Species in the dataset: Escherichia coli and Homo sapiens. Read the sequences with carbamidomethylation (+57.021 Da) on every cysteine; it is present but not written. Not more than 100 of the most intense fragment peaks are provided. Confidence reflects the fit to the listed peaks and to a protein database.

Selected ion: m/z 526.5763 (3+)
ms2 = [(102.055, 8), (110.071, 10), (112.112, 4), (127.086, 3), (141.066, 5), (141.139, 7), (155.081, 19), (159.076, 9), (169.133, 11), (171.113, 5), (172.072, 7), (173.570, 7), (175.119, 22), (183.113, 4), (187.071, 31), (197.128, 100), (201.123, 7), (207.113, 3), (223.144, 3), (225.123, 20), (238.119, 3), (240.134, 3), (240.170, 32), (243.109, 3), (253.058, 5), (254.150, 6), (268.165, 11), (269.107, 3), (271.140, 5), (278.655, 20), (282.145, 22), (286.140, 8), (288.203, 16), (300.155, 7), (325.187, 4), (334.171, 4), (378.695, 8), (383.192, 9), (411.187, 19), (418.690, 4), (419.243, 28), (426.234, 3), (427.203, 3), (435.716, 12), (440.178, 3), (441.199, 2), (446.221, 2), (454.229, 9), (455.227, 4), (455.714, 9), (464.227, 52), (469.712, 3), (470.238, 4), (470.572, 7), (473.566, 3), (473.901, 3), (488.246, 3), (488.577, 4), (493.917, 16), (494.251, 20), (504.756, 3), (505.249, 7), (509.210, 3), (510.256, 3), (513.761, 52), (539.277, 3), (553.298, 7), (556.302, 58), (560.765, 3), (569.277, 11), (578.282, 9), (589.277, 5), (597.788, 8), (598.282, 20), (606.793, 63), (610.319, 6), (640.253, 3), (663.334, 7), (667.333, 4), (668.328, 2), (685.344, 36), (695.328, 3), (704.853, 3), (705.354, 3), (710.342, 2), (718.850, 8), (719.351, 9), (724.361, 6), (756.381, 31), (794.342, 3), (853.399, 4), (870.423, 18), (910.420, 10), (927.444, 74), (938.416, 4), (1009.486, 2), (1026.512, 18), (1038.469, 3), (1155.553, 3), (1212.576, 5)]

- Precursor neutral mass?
  First m/z − 1.00728, then × 3: 1576.707 Da.

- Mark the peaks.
  102.055: imm E, 110.071: imm H, 155.081: b2-H3PO4, 159.076: int(GE-CO), 171.113: int(LG), 172.072: int(GN), 175.119: y1, 187.071: int(GE), 243.109: int(GNA), 253.058: b2, 268.165: b3-H3PO4, 269.107: int(HM), 271.140: int(VGN), 278.655: y4^2+, 282.145: int(LGE-H2O), 286.140: int(GEV), 288.203: y2, 300.155: int(LGE), 325.187: b4-H3PO4, 334.171: y5-H2O^2+, 378.695: y6^2+, 419.243: y3, 427.203: y7-NH3^2+, 435.716: y7^2+, 454.229: b5-H3PO4, 455.227: b5-H3PO4 isotope, 455.714: y8-NH3^2+, 464.227: y8^2+, 493.917: parent-H3PO4^3+, 494.251: parent-H3PO4^3+ isotope, 504.756: y9-H2O^2+, 505.249: y9-NH3^2+, 513.761: y9^2+, 539.277: y4-NH3, 553.298: b6-H3PO4, 556.302: y4, 569.277: y10-H2O^2+, 578.282: y10^2+, 597.788: y11-H2O^2+, 598.282: y11-NH3^2+, 606.793: y11^2+, 610.319: b7-H3PO4, 663.334: y12^2+, 667.333: y5-H2O, 668.328: y5-H2O isotope, 685.344: y5, 704.853: y13-H3PO4^2+, 705.354: y13-H3PO4^2+ isotope, 724.361: b8-H3PO4, 756.381: y6, 853.399: y7-NH3, 870.423: y7, 910.420: y8-NH3, 927.444: y8, 1009.486: y9-NH3, 1026.512: y9, 1155.553: y10, 1212.576: y11

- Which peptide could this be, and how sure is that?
  AT[Phospho]LGEVGNAEHMLR
Match probability: 0.99

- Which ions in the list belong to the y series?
  y1, y2, y3, y4, y5, y6, y7, y8, y9, y10, y11 and y12.

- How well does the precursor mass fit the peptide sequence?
  Calc. m/z 526.5762, error +0.1 ppm.